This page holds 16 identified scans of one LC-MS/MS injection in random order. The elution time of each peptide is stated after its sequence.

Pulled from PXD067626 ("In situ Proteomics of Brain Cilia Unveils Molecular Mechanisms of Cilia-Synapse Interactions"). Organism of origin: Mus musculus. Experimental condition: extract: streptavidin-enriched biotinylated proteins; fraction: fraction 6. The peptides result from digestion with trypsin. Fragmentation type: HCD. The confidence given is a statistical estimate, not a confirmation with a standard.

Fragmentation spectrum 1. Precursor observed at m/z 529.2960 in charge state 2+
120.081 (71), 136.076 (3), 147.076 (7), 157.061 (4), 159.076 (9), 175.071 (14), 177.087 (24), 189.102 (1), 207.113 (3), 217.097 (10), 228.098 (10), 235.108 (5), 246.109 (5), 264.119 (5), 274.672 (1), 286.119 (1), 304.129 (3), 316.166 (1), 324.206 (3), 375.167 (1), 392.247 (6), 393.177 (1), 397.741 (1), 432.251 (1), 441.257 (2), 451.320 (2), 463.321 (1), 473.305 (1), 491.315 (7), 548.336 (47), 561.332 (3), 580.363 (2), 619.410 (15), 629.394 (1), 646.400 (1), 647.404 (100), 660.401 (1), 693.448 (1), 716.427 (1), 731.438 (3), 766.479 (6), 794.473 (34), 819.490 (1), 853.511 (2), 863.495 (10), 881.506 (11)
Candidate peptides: {"[TMTpro]-SVGVFSSA": "almost certain, 99%"}
Peak labels: 177.087 is y2 | 264.119 is y3 | 392.247 is b1 | 491.315 is b2 | 548.336 is b3 | 647.404 is b4 | 794.473 is b5 | 881.506 is b6 | 159.076 is y2-H2O | 246.109 is y3-H2O | 393.177 is y4-H2O | 473.305 is b2-H2O | 629.394 is b4-H2O | 863.495 is b6-H2O | 463.321 is a2 | 619.410 is a4 | 766.479 is a5 | 853.511 is a6 | 147.076 is int SS-CO | 157.061 is int SS-H2O | 175.071 is int SS | 207.113 is int FS-CO | 217.097 is int FS-H2O | 235.108 is int FS | 120.081 is immonium F
Eluted at 47.0 min

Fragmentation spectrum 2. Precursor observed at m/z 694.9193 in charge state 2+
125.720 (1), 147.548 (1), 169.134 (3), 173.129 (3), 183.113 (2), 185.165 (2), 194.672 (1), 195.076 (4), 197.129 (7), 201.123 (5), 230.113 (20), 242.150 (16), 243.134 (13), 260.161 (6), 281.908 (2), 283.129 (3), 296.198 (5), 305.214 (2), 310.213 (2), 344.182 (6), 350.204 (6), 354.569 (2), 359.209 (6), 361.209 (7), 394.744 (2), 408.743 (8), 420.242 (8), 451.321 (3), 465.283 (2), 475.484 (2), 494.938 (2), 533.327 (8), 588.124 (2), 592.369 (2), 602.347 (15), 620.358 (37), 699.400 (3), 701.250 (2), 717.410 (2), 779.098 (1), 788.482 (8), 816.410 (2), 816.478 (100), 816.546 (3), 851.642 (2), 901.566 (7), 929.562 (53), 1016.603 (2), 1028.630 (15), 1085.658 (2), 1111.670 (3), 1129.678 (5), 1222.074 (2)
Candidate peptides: {"[TMTpro]-DLSPVIVTQL": "almost certain, 99%"}
Peak labels: 260.161 is y2 | 361.209 is y3 | 420.242 is b1 | 533.327 is b2 | 620.358 is b3 | 717.410 is b4 | 816.478 is b5 | 929.562 is b6 | 1028.630 is b7 | 1129.678 is b8 | 242.150 is y2-H2O | 243.134 is y2-NH3 | 344.182 is y3-NH3 | 602.347 is b3-H2O | 699.400 is b4-H2O | 1111.670 is b8-H2O | 788.482 is a5 | 901.566 is a6 | 169.134 is int PV-CO | 173.129 is int LS-CO | 183.113 is int LS-H2O | 197.129 is int PV | 201.123 is int LS | 230.113 is int TQ | 310.213 is int PVI | 305.214 is intact tag
Eluted at 77.8 min

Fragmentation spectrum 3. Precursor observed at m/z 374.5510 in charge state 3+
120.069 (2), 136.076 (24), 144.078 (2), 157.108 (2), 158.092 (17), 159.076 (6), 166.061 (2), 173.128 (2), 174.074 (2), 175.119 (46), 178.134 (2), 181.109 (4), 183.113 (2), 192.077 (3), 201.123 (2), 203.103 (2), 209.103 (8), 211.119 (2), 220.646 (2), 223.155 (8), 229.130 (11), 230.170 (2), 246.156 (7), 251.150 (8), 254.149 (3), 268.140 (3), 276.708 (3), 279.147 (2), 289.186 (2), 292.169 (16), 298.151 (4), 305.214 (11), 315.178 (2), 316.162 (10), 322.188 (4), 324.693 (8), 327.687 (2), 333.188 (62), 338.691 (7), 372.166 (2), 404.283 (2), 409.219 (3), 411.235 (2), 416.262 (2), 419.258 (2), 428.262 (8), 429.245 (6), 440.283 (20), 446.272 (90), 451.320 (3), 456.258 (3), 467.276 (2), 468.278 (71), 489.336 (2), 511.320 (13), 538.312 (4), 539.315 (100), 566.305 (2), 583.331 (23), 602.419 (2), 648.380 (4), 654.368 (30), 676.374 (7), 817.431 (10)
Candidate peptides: {"[TMTpro]-YAHLSAR": "almost certain, 99%"}
Peak labels: 175.119 is y1 | 246.156 is y2 | 333.188 is y3 | 446.272 is y4 | 583.331 is y5 | 292.169 is y5^2 | 654.368 is y6 | 327.687 is y6^2 | 468.278 is b1 | 539.315 is b2 | 676.374 is b3 | 338.691 is b3^2 | 157.108 is y1-H2O | 158.092 is y1-NH3 | 229.130 is y2-NH3 | 315.178 is y3-H2O | 316.162 is y3-NH3 | 428.262 is y4-H2O | 429.245 is y4-NH3 | 566.305 is y5-NH3 | 440.283 is a1 | 511.320 is a2 | 648.380 is a3 | 159.076 is int SA | 173.128 is int LS-CO | 181.109 is int AH-CO | 183.113 is int LS-H2O | 201.123 is int LS | 209.103 is int AH | 223.155 is int HL-CO | 251.150 is int HL | 322.188 is int AHL | 409.219 is int AHLS | 136.076 is immonium Y | 305.214 is intact tag
Eluted at 16.8 min

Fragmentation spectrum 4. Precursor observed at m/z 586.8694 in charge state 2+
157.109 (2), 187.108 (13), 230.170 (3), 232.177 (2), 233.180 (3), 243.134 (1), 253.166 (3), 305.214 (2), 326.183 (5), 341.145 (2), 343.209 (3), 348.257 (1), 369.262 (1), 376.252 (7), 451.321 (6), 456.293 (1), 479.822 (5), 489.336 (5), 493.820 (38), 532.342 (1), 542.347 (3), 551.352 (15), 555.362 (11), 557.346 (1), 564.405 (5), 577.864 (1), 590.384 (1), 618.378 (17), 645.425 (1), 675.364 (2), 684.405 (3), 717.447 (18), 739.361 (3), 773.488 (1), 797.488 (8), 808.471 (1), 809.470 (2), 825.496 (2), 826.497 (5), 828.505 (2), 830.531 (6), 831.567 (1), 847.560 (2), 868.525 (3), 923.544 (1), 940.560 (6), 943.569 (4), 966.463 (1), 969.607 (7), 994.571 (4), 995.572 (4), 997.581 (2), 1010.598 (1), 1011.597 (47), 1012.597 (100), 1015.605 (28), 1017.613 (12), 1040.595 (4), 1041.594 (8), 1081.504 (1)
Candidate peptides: {"[TMTpro]-ALEVIRPA": "almost certain, 99%"}
Peak labels: 187.108 is y2 | 343.209 is y3 | 456.293 is y4 | 555.362 is y5 | 684.405 is y6 | 797.488 is y7 | 376.252 is b1 | 489.336 is b2 | 618.378 is b3 | 717.447 is b4 | 830.531 is b5 | 493.820 is b6^2 | 542.347 is b7^2 | 326.183 is y3-NH3 | 969.607 is b6-NH3 | 348.257 is a1 | 590.384 is a3 | 577.864 is prec-H2O^2 | 369.262 is int VIR | 305.214 is intact tag
Eluted at 48.7 min

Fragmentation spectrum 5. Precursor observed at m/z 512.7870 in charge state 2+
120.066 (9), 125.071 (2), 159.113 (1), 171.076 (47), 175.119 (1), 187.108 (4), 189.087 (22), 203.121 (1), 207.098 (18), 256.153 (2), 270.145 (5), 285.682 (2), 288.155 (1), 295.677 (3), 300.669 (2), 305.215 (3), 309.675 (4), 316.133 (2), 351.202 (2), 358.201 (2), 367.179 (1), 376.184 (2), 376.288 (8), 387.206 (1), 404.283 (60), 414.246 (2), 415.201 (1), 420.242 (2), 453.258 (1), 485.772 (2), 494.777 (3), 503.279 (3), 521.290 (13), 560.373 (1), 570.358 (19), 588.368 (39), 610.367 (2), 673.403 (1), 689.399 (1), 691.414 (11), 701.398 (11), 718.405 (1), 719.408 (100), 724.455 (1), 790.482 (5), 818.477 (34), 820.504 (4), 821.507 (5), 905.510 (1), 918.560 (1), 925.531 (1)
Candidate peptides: {"[TMTpro]-VPSMVST": "highly likely, 95%"}
Peak labels: 120.066 is y1 | 207.098 is y2 | 404.283 is b1 | 588.368 is b3 | 719.408 is b4 | 818.477 is b5 | 905.510 is b6 | 189.087 is y2-H2O | 288.155 is y3-H2O | 570.358 is b3-H2O | 701.398 is b4-H2O | 376.288 is a1 | 560.373 is a3 | 691.414 is a4 | 790.482 is a5 | 159.113 is int VS-CO | 187.108 is int VS | 316.133 is int PSM | 415.201 is int PSMV | 305.215 is intact tag
Eluted at 44.9 min

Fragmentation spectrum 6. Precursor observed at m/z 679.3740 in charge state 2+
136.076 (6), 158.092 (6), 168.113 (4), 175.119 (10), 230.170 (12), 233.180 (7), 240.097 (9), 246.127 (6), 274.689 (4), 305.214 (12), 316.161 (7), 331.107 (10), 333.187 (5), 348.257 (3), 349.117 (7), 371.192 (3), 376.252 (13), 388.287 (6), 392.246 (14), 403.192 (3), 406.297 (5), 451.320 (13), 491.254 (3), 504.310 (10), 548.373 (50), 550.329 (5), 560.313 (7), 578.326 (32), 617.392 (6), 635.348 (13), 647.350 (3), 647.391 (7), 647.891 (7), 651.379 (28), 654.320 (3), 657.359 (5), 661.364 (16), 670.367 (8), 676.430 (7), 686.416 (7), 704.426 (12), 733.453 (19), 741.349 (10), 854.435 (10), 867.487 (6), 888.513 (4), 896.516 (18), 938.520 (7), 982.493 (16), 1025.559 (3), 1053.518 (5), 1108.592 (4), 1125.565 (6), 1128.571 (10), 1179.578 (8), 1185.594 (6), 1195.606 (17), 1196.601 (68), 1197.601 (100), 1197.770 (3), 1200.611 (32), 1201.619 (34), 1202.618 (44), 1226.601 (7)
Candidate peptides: {"[TMTpro]-AQLSYASTGR": "almost certain, 99%"}
Peak labels: 175.119 is y1 | 333.187 is y3 | 491.254 is y5 | 654.320 is y6 | 741.349 is y7 | 854.435 is y8 | 982.493 is y9 | 376.252 is b1 | 504.310 is b2 | 617.392 is b3 | 704.426 is b4 | 867.487 is b5 | 938.520 is b6 | 1025.559 is b7 | 158.092 is y1-NH3 | 316.161 is y3-NH3 | 403.192 is y4-NH3 | 686.416 is b4-H2O | 1108.592 is b8-H2O | 348.257 is a1 | 676.430 is a4 | 670.367 is prec-H2O^2 | 136.076 is immonium Y | 305.214 is intact tag
Eluted at 22.6 min

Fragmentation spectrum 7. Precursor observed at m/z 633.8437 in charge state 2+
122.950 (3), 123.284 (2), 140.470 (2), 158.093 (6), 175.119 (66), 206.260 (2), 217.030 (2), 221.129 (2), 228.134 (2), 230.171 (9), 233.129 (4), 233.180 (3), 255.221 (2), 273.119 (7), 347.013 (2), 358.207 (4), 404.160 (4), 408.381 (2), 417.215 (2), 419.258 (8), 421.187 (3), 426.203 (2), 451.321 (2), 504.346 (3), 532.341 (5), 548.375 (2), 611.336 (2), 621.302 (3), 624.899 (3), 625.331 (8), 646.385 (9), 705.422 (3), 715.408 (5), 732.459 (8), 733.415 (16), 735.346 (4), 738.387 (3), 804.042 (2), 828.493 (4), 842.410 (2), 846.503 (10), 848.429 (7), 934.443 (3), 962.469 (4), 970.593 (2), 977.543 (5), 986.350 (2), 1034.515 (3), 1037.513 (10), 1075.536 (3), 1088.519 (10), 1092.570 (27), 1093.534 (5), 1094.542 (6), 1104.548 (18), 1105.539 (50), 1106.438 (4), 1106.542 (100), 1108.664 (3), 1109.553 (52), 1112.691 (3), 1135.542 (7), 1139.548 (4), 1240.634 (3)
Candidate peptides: {"[TMTpro]-NLNSLMDR": "almost certain, 99%"}
Peak labels: 175.119 is y1 | 421.187 is y3 | 621.302 is y5 | 735.346 is y6 | 848.429 is y7 | 419.258 is b1 | 532.341 is b2 | 646.385 is b3 | 733.415 is b4 | 846.503 is b5 | 977.543 is b6 | 1092.570 is b7 | 158.093 is y1-NH3 | 273.119 is y2-NH3 | 404.160 is y3-NH3 | 715.408 is b4-H2O | 828.493 is b5-H2O | 1075.536 is b7-NH3 | 504.346 is a2 | 705.422 is a4 | 625.331 is prec-NH3^2
Eluted at 42.4 min

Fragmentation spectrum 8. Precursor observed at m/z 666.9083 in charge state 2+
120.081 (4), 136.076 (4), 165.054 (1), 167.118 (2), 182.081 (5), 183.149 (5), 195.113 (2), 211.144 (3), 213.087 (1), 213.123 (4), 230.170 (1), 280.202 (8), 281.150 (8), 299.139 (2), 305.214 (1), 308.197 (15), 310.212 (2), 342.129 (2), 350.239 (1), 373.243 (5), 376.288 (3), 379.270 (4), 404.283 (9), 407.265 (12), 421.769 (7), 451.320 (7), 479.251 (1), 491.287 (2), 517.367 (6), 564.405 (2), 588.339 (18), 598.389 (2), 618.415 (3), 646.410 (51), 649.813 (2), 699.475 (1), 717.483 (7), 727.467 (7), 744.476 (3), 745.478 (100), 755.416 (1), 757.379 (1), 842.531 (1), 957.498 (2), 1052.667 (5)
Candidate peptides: {"[TMTpro]-VLEVPPIVY": "almost certain, 99%"}
Peak labels: 182.081 is y1 | 281.150 is y2 | 491.287 is y4 | 588.339 is y5 | 404.283 is b1 | 517.367 is b2 | 646.410 is b3 | 745.478 is b4 | 842.531 is b5 | 1052.667 is b7 | 727.467 is b4-H2O | 376.288 is a1 | 618.415 is a3 | 717.483 is a4 | 167.118 is int PP-CO | 183.149 is int PI-CO | 195.113 is int PP | 211.144 is int PI | 308.197 is int PPI | 310.212 is int PIV | 407.265 is int VPPI | 136.076 is immonium Y | 305.214 is intact tag
Eluted at 81.1 min

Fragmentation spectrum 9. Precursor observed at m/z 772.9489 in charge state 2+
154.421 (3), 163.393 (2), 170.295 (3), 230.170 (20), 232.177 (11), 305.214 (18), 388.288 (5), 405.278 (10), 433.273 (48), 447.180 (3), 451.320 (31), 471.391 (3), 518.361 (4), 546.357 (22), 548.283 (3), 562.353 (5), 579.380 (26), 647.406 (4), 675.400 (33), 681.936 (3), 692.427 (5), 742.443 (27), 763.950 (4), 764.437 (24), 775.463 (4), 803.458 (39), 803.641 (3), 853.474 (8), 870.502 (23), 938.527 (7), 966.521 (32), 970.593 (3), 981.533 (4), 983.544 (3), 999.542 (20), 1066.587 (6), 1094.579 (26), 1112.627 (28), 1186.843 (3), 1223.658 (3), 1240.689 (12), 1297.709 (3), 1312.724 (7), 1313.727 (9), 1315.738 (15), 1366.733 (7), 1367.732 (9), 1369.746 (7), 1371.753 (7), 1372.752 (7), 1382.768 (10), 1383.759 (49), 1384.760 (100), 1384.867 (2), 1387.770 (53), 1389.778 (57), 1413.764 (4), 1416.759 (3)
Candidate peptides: {"[TMTpro]-QLEQYQK[TMTpro]": "almost certain, 99%"}
Peak labels: 451.320 is y1 | 579.380 is y2 | 742.443 is y3 | 870.502 is y4 | 999.542 is y5 | 1112.627 is y6 | 433.273 is b1 | 546.357 is b2 | 675.400 is b3 | 803.458 is b4 | 966.521 is b5 | 1094.579 is b6 | 562.353 is y2-NH3 | 853.474 is y4-NH3 | 981.533 is y5-H2O | 405.278 is a1 | 518.361 is a2 | 647.406 is a3 | 775.463 is a4 | 938.527 is a5 | 1066.587 is a6 | 763.950 is prec-H2O^2 | 764.437 is prec-NH3^2 | 305.214 is intact tag
Eluted at 29.6 min

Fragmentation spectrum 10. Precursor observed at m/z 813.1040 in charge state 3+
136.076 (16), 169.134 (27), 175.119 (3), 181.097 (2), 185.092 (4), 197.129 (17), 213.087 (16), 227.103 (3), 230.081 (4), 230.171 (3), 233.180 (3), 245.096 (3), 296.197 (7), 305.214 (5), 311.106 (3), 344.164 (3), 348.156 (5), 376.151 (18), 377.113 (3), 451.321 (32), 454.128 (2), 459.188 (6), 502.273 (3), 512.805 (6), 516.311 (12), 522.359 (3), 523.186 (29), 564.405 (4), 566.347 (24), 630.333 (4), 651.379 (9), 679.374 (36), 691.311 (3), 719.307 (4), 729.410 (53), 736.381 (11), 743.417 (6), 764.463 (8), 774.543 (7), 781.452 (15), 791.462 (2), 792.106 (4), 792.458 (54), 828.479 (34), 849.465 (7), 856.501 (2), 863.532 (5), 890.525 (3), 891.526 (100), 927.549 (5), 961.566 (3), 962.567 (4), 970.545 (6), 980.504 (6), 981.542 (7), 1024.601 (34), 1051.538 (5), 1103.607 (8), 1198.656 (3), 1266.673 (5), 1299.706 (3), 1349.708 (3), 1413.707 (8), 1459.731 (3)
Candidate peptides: {"[TMTpro]-PNYIVPDYM[Oxidation]PVVYDK[TMTpro]": "almost certain, 99%"}
Peak labels: 451.321 is y1 | 566.347 is y2 | 729.410 is y3 | 828.479 is y4 | 927.549 is y5 | 1024.601 is y6 | 512.805 is y6^2 | 516.311 is b2 | 679.374 is b3 | 792.458 is b4 | 891.526 is b5 | 1103.607 is b7 | 1266.673 is b8 | 1413.707 is b9 | 1349.708 is b9-CH4SO | 651.379 is a3 | 764.463 is a4 | 863.532 is a5 | 169.134 is int VP-CO | 185.092 is int PD-CO | 197.129 is int VP | 213.087 is int PD | 245.096 is int M[Oxidation]P | 296.197 is int PVV | 311.106 is int YM[Oxidation] | 344.164 is int M[Oxidation]PV | 376.151 is int PDY | 523.186 is int PDYM[Oxidation] | 719.307 is int PDYM[Oxidation]PV | 136.076 is immonium Y | 305.214 is intact tag
Eluted at 72.1 min

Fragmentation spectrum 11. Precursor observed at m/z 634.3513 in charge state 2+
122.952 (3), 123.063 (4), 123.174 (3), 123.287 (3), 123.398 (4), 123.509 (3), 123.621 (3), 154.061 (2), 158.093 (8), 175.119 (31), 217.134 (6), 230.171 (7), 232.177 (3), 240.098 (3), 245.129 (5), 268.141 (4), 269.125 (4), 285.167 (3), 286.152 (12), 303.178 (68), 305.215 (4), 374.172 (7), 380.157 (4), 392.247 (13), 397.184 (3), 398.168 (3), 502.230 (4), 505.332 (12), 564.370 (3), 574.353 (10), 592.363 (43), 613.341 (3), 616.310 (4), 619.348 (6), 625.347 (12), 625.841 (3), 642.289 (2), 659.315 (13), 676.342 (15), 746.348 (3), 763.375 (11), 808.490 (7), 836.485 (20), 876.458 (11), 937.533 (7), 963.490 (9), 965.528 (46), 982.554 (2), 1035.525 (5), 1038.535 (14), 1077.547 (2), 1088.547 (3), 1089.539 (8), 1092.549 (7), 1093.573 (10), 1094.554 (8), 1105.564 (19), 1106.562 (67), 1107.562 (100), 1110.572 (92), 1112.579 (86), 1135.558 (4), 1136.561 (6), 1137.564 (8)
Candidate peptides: {"[TMTpro]-SLSPFEQR": "almost certain, 99%"}
Peak labels: 175.119 is y1 | 303.178 is y2 | 676.342 is y5 | 763.375 is y6 | 876.458 is y7 | 392.247 is b1 | 505.332 is b2 | 592.363 is b3 | 836.485 is b5 | 965.528 is b6 | 158.093 is y1-NH3 | 285.167 is y2-H2O | 286.152 is y2-NH3 | 659.315 is y5-NH3 | 746.348 is y6-NH3 | 574.353 is b3-H2O | 564.370 is a3 | 808.490 is a5 | 937.533 is a6 | 625.347 is prec-H2O^2 | 625.841 is prec-NH3^2 | 374.172 is int PFE | 502.230 is int PFEQ | 305.215 is intact tag
Eluted at 37.3 min

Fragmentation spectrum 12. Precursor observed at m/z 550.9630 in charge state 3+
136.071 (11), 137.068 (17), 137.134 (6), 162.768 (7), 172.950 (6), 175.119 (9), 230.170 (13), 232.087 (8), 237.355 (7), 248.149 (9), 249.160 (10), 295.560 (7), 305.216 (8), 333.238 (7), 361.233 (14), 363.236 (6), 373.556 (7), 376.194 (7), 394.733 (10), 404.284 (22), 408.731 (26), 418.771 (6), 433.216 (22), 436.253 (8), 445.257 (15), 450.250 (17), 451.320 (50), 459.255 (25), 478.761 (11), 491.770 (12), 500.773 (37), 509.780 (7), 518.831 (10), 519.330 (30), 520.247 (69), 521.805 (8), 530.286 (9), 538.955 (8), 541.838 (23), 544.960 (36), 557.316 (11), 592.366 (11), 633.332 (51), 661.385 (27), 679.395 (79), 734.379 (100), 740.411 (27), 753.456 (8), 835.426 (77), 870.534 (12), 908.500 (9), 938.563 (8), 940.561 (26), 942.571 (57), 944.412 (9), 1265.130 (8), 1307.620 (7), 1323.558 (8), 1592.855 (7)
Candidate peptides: {"[TMTpro]-VSTSHTTISGGGSR": "almost certain, 99%"}
Peak labels: 175.119 is y1 | 376.194 is y4 | 433.216 is y5 | 520.247 is y6 | 633.332 is y7 | 734.379 is y8 | 835.426 is y9 | 404.284 is b1 | 592.366 is b3 | 679.395 is b4 | 408.731 is b5^2 | 459.255 is b6^2 | 509.780 is b7^2 | 661.385 is b4-H2O | 450.250 is b6-H2O^2 | 500.773 is b7-H2O^2 | 557.316 is b8-H2O^2 | 544.960 is prec-H2O^3 | 305.216 is intact tag
Eluted at 14.3 min

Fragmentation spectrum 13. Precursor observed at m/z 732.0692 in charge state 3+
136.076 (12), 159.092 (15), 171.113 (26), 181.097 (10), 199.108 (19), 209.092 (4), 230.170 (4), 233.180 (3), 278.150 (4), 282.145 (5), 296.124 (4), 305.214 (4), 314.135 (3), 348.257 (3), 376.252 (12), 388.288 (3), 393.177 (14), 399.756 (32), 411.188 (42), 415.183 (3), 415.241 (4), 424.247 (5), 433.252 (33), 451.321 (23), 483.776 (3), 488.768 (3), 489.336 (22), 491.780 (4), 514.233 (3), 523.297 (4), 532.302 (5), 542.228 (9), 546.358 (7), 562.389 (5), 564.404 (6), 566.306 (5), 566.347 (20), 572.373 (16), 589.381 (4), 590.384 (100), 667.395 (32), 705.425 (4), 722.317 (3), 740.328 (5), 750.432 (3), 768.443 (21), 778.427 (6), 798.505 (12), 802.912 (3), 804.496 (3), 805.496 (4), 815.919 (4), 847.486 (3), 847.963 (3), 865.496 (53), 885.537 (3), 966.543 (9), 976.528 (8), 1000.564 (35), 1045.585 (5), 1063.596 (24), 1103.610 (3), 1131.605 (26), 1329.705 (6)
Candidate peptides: {"[TMTpro]-ALTPPTDMPTPTTDK[TMTpro]": "almost certain, 99%"}
Peak labels: 451.321 is y1 | 566.347 is y2 | 667.395 is y3 | 768.443 is y4 | 865.496 is y5 | 433.252 is y5^2 | 966.543 is y6 | 483.776 is y6^2 | 1063.596 is y7 | 532.302 is y7^2 | 802.912 is y12^2 | 376.252 is b1 | 489.336 is b2 | 590.384 is b3 | 885.537 is b6 | 1000.564 is b7 | 1131.605 is b8 | 1329.705 is b10 | 750.432 is y4-H2O | 847.486 is y5-H2O | 424.247 is y5-H2O^2 | 1045.585 is y7-H2O | 523.297 is y7-H2O^2 | 572.373 is b3-H2O | 348.257 is a1 | 562.389 is a3 | 1103.610 is a8 | 171.113 is int TP-CO | 181.097 is int TP-H2O | 199.108 is int TP | 296.124 is int PTD-H2O | 314.135 is int PTD | 411.188 is int PPTD | 415.183 is int PTTD | 542.228 is int PPTDM | 305.214 is intact tag
Eluted at 60.7 min

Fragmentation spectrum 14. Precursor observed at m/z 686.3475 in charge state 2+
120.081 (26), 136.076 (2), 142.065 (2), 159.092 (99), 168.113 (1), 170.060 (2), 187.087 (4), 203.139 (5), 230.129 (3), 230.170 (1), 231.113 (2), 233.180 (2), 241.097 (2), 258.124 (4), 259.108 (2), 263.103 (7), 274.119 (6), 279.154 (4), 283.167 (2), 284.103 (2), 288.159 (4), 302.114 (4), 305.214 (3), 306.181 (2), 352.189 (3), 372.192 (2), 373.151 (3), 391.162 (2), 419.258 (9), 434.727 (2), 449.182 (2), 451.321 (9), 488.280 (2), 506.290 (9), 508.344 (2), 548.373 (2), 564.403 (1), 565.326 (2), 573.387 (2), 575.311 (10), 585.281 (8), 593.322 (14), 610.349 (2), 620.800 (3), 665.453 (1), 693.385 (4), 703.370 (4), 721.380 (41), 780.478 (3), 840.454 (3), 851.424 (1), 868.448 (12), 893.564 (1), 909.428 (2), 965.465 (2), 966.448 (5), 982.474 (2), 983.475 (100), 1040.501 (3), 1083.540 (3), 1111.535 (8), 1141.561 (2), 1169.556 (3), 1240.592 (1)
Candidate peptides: {"[TMTpro]-NSSQFDWAL": "almost certain, 99%"}
Peak labels: 203.139 is y2 | 419.258 is b1 | 506.290 is b2 | 593.322 is b3 | 721.380 is b4 | 868.448 is b5 | 983.475 is b6 | 1169.556 is b7 | 1240.592 is b8 | 488.280 is b2-H2O | 575.311 is b3-H2O | 703.370 is b4-H2O | 851.424 is b5-NH3 | 965.465 is b6-H2O | 966.448 is b6-NH3 | 565.326 is a3 | 693.385 is a4 | 840.454 is a5 | 1141.561 is a7 | 230.129 is int WA-CO | 258.124 is int WA | 263.103 is int FD | 274.119 is int DW-CO | 302.114 is int DW | 373.151 is int DWA | 391.162 is int QFD | 449.182 is int FDW | 120.081 is immonium F | 159.092 is immonium W | 305.214 is intact tag
Eluted at 73.5 min

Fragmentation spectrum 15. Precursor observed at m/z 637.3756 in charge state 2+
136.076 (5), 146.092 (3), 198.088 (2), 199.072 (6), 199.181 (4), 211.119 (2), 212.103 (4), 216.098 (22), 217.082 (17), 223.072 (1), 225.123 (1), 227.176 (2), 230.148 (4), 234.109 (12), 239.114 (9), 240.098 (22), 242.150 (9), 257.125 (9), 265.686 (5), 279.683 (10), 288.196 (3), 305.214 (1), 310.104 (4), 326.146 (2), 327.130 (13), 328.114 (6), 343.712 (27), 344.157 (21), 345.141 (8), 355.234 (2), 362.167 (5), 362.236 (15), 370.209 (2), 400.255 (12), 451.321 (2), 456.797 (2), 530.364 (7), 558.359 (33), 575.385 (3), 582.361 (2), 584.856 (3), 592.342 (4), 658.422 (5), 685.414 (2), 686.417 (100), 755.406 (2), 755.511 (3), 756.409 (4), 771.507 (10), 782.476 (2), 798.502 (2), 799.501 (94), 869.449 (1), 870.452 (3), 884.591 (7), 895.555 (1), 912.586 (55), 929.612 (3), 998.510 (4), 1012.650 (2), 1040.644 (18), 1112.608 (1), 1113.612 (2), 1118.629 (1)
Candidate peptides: {"[TMTpro]-GPVQLIQQS": "almost certain, 99%"}
Peak labels: 234.109 is y2 | 362.167 is y3 | 362.236 is b1 | 558.359 is b3 | 686.417 is b4 | 799.501 is b5 | 912.586 is b6 | 1040.644 is b7 | 216.098 is y2-H2O | 217.082 is y2-NH3 | 344.157 is y3-H2O | 345.141 is y3-NH3 | 782.476 is b5-NH3 | 895.555 is b6-NH3 | 530.364 is a3 | 658.422 is a4 | 771.507 is a5 | 884.591 is a6 | 1012.650 is a7 | 199.181 is int LI-CO | 227.176 is int LI | 242.150 is int QL | 257.125 is int QQ | 355.234 is int QLI | 370.209 is int IQQ | 305.214 is intact tag
Eluted at 54.6 min

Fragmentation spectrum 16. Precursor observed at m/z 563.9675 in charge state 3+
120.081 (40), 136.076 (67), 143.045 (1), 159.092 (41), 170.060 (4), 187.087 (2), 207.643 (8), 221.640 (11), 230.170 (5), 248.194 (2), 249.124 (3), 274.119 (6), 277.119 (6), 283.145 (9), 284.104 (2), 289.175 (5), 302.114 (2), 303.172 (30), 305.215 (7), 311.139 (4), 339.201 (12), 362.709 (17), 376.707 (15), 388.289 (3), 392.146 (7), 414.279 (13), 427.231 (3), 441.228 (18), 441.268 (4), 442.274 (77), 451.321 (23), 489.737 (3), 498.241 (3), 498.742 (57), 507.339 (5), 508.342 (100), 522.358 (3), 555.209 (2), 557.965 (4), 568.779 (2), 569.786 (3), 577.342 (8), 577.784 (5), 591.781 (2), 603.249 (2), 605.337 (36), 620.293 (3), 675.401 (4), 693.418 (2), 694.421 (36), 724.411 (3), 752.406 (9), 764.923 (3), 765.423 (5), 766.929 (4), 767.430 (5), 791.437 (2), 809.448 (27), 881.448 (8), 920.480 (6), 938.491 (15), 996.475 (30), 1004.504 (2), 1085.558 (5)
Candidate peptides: {"[TMTpro]-HYFEDWGK[TMTpro]": "almost certain, 99%"}
Peak labels: 451.321 is y1 | 508.342 is y2 | 694.421 is y3 | 809.448 is y4 | 938.491 is y5 | 1085.558 is y6 | 442.274 is b1 | 221.640 is b1^2 | 605.337 is b2 | 303.172 is b2^2 | 752.406 is b3 | 376.707 is b3^2 | 881.448 is b4 | 441.228 is b4^2 | 996.475 is b5 | 498.742 is b5^2 | 591.781 is b6^2 | 620.293 is b7^2 | 339.201 is y3-NH3^2 | 791.437 is y4-H2O | 920.480 is y5-H2O | 489.737 is b5-H2O^2 | 414.279 is a1 | 577.342 is a2 | 724.411 is a3 | 557.965 is prec-H2O^3 | 249.124 is int FE-CO | 274.119 is int DW-CO | 277.119 is int FE | 283.145 is int YF-CO | 302.114 is int DW | 311.139 is int YF | 392.146 is int FED | 555.209 is int YFED | 120.081 is immonium F | 136.076 is immonium Y | 159.092 is immonium W | 305.215 is intact tag
Eluted at 57.2 min